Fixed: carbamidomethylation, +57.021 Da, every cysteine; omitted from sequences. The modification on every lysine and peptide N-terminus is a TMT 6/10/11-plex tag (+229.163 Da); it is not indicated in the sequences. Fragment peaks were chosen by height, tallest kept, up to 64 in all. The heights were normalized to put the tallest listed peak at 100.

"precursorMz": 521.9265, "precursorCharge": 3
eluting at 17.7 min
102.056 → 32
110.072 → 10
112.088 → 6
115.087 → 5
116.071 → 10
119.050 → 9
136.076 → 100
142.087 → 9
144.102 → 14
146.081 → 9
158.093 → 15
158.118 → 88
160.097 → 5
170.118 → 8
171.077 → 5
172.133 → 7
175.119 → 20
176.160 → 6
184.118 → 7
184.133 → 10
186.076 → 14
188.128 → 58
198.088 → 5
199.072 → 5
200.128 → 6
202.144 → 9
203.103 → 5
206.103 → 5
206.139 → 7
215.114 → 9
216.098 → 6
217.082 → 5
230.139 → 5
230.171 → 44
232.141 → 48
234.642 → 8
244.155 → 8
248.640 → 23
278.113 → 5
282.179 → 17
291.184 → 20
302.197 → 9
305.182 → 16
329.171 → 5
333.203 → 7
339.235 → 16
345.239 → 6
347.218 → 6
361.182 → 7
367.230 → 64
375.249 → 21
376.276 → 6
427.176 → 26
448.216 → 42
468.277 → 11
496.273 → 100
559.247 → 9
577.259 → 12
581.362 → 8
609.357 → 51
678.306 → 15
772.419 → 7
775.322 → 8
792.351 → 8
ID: HELYNTESEGR (near certain, 99%)
Elemental formula: C63[13C]4H103N18[15N]O24 | Error: +3.1 ppm | Matched intensity: 62% | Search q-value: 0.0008 | Neutral mass: 1562.758 Da | Order not fixed by the main ion series: none
Assigned peaks: 496.273 is b2, 136.076 is Y immonium, 367.230 is b1, 609.357 is b3, 232.141 is y2, 230.171 is cleaved tag, 448.216 is y4, 102.056 is E immonium, 248.640 is b2^2, 175.119 is y1, 305.182 is b3^2, 339.235 is a1, 158.093 is y1-17, 678.306 is y6, 577.259 is y5, 468.277 is a2, 110.072 is H immonium, 559.247 is y5-18, 215.114 is y2-17, 792.351 is y7, 581.362 is a3, 775.322 is y7-17, 184.118 is b1^2, 361.182 is y3, 772.419 is b4, 216.098 is y4-17^2, 112.088 is R-17 immonium, 199.072 is int ES-18, 217.082 is int ES, 278.113 is int YN

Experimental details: The sample analysed here came from Mus musculus. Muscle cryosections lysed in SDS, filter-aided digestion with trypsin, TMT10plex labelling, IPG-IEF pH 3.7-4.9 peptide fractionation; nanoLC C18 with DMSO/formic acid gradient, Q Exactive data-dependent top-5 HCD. Experimental condition: strain: C57BL/6 background; material: tibialis anterior muscle; health: mixed: healthy and Duchenne muscular dystrophy models; time: 16 weeks of age; multiplexed genotypes: wild type, mdx, mdx52 (3 mice each); fraction: IEF fraction 64. The proteins were cleaved with trypsin. Instrument = Q Exactive; fragmentation = HCD.